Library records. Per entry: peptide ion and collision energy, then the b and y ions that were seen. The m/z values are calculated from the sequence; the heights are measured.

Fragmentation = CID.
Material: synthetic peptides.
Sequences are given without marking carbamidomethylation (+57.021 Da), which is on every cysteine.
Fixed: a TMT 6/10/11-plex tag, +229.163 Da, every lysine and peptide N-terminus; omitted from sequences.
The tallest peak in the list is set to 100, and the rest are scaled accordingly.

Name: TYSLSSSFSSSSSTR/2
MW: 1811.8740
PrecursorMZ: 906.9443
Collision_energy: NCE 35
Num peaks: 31
331.218 22 b1
356.167 3 y7²⁺
363.199 5 y3
429.701 10 y8²⁺
450.231 12 y4
473.217 9 y9²⁺
494.281 37 b2
537.263 11 y5
560.249 2 y11²⁺
581.313 55 b3
616.791 2 y12²⁺
624.295 17 y6
694.397 50 b4
711.327 30 y7
781.429 41 b5
858.395 28 y8
868.461 40 b6
945.427 29 y9
955.493 27 b7
1032.459 58 y10
1102.562 21 b8
1119.491 100 y11
1189.594 31 b9
1232.575 49 y12
1276.626 12 b10
1319.607 69 y13
1363.658 9 b11
1450.690 9 b12
1482.671 44 y14
1537.722 2 b13
1638.770 19 b14

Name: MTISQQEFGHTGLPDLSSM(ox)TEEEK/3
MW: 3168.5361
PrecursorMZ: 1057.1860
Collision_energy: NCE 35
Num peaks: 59
361.211 2 b1
376.276 9 y1
432.729 2 y5²⁺
462.258 3 b2
505.318 5 y2
506.247 2 y6²⁺
549.763 2 y7²⁺
575.342 6 b3
593.279 1 y8²⁺
634.361 6 y3
649.821 2 y9²⁺
662.374 5 b4
694.845 18 b10²⁺
707.334 2 y10²⁺
745.369 25 b11²⁺
755.861 7 y11²⁺
763.404 7 y4
773.880 27 b12²⁺
790.433 6 b5
812.403 4 y12²⁺
830.422 63 b13²⁺
840.914 4 y13²⁺
864.451 11 y5
878.948 3 b14²⁺
891.437 8 y14²⁺
918.492 11 b6
936.462 26 b15²⁺
959.967 10 y15²⁺
988.478 8 y16²⁺
993.004 44 b16²⁺
1011.487 10 y6
1036.520 100 b17²⁺
1047.534 8 b7
1062.012 2 y17²⁺
1098.519 6 y7
1126.533 2 y18²⁺
1153.553 3 b19²⁺
1185.551 9 y8
1190.562 4 y19²⁺
1194.603 11 b8
1204.077 3 b20²⁺
1251.624 19 b9
1254.592 3 y20²⁺
1268.599 5 b21²⁺
1298.108 5 y21²⁺
1298.635 13 y9
1333.120 4 b22²⁺
1354.650 2 y22²⁺
1388.683 7 b10
1397.641 5 b23²⁺
1405.174 2 y23²⁺
1413.662 3 y10
1489.731 2 b11
1510.714 31 y11
1546.752 1 b12
1623.798 2 y12
1659.836 5 b13
1680.820 5 y13
1781.868 3 y14

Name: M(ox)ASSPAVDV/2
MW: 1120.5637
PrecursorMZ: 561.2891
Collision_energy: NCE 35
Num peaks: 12
233.113 43 y2
332.182 5 y3
377.206 1 b1
403.219 3 y4
448.243 5 b2
500.271 35 y5
535.275 5 b3
587.304 4 y6
622.307 45 b4
790.397 22 b6
889.465 100 b7
1004.492 8 b8